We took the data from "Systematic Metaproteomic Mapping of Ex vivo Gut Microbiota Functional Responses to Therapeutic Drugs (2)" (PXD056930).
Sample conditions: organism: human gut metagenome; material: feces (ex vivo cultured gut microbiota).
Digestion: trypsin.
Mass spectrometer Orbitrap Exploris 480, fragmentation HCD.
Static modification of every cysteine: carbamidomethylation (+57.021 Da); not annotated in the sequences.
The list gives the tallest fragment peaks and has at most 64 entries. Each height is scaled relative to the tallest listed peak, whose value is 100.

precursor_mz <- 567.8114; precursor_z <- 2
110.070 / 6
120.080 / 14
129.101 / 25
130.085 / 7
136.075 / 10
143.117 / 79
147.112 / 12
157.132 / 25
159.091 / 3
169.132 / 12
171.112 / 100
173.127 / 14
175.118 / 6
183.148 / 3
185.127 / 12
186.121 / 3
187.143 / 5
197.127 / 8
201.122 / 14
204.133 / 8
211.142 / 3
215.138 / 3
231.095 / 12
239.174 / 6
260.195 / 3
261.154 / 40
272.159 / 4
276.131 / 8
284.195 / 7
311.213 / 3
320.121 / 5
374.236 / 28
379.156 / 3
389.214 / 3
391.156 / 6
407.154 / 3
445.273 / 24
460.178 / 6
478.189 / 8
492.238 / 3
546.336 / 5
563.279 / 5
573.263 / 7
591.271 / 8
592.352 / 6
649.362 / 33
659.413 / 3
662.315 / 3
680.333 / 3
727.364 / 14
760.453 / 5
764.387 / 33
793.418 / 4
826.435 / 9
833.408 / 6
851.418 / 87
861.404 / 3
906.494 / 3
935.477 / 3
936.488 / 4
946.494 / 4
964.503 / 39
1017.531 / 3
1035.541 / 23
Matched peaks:
| m/z | ion |
|---|---|
| 147.112 | y1 +K |
| 204.133 | y2 +G |
| 261.154 | y3 +G |
| 374.236 | y4 +L |
| 445.273 | y5 +A |
| 649.362 | y7 +GF |
| 764.387 | y8 +D |
| 851.418 | y9 +S |
| 964.503 | y10 +L |
| 1035.541 | y11 +A |
| 171.112 | b2 +VA |
| 284.195 | b3 +L |
| 129.101 | y1-H2O |
| 130.085 | y1-NH3 |
| 186.121 | y2-H2O |
| 833.408 | y9-H2O |
| 946.494 | y10-H2O |
| 1017.531 | y11-H2O |
| 143.117 | a2 |
| 157.132 | internal-AL-CO |
| 173.127 | internal-LS-CO |
| 185.127 | internal-AL |
| 201.122 | internal-LS |
| 272.159 | internal-ALS |
| 276.131 | internal-GFA |
| 320.121 | internal-DGF |
| 389.214 | internal-GFAL |
| 391.156 | internal-DGFA |
| 407.154 | internal-SDGF |
| 120.080 | Imm-F |
Candidate sequences:
  VALSDGFALGGK (confidence 0.99)
Backbone bonds with an ion: 10 of 11
Residues the ladder does not order: G6-F7